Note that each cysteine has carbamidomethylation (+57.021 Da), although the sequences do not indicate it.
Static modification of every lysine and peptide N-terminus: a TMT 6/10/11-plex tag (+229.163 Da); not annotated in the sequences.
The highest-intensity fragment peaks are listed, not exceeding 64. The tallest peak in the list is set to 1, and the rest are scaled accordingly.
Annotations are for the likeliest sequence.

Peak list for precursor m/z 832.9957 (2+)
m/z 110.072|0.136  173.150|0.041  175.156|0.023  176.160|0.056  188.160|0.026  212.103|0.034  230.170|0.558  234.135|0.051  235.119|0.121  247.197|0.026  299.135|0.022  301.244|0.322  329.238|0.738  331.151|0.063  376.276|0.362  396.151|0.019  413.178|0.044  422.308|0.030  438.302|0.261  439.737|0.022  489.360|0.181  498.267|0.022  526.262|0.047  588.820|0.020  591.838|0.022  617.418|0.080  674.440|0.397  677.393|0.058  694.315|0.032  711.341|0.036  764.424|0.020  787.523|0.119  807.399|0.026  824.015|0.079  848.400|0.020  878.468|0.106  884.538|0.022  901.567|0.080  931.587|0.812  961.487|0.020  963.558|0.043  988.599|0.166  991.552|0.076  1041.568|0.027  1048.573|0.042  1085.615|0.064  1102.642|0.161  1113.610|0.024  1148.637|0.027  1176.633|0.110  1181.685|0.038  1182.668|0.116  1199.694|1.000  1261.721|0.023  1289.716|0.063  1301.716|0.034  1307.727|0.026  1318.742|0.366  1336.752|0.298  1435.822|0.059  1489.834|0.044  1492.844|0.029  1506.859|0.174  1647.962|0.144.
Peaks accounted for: y1 +K = 376.276, y2 +I = 489.360, y3 +Q = 617.418, y4 +G = 674.440, y5 +I = 787.523, y6 +N = 901.567, y7 +S = 988.599, y8 +N = 1102.642, y9 +P = 1199.694, y10 +H = 1336.752, b1 +V = 329.238, b4 +HPN = 677.393, b5 +S = 764.424, b6 +N = 878.468, b6++ = 439.737, b7 +I = 991.552, b8 +G = 1048.573, b9 +Q = 1176.633, b9++ = 588.820, b10 +I = 1289.716, y6-NH3 = 884.538, y8-NH3 = 1085.615, y9-H2O = 1181.685, y9-NH3 = 1182.668, y9-NH3++ = 591.838, y10-H2O = 1318.742, a1 = 301.244, a2 = 438.302, a7 = 963.558, a9 = 1148.637, a10 = 1261.721, int(PN) = 212.103, int(HP) = 235.119, int(PNS) = 299.135, int(PNSN) = 413.178, int(PNSNI) = 526.262, Imm-H = 110.072, cleaved tag = 230.170
Top hit: VHPNSNIGQIK
Estimated probability: 99%
Also possible: none
Calculated monoisotopic mass: 1663.9775 Da; Share of listed intensity explained: 77%; Bond coverage: 10 of 10

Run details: The sample originates from Staphylococcus aureus. Sample conditions: tmt mix: ticagrelor doses and temperatures (2D thermal proteome profiling). Digestion enzyme: trypsin. Instrument of acquisition: Q Exactive.